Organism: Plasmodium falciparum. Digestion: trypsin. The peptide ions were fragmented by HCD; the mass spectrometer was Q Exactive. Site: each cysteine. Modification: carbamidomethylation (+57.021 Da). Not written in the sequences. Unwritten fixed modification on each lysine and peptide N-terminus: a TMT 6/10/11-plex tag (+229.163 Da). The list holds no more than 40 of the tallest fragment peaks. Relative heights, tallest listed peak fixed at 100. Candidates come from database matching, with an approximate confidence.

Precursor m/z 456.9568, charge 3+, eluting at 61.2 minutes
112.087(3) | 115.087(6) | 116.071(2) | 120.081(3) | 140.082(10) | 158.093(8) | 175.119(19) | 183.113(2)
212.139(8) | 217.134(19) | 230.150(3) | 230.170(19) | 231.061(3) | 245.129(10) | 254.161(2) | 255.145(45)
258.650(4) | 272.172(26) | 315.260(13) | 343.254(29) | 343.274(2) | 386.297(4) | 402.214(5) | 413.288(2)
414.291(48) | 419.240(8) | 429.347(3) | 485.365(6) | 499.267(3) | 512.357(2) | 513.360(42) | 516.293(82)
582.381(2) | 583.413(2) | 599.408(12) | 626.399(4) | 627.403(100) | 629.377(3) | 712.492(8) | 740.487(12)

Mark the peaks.
175.119 is y1 +R | 272.172 is y2 +P | 419.240 is y3 +F | 516.293 is y4 +P | 258.650 is y4(2+) | 629.377 is y5 +I | 343.254 is b1 +L | 414.291 is b2 +A | 513.360 is b3 +V | 627.403 is b4 +N | 740.487 is b5 +L | 158.093 is y1-NH3 | 254.161 is y2-H2O | 255.145 is y2-NH3 | 402.214 is y3-NH3 | 499.267 is y4-NH3 | 315.260 is a1 | 386.297 is a2 | 485.365 is a3 | 599.408 is a4 | 712.492 is a5 | 217.134 is int(PF-CO) | 245.129 is int(PF) | 112.087 is imm R-NH3 | 120.081 is imm F | 230.170 is whole tag

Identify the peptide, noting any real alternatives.
LAVNLIPFPR (confidence 99%)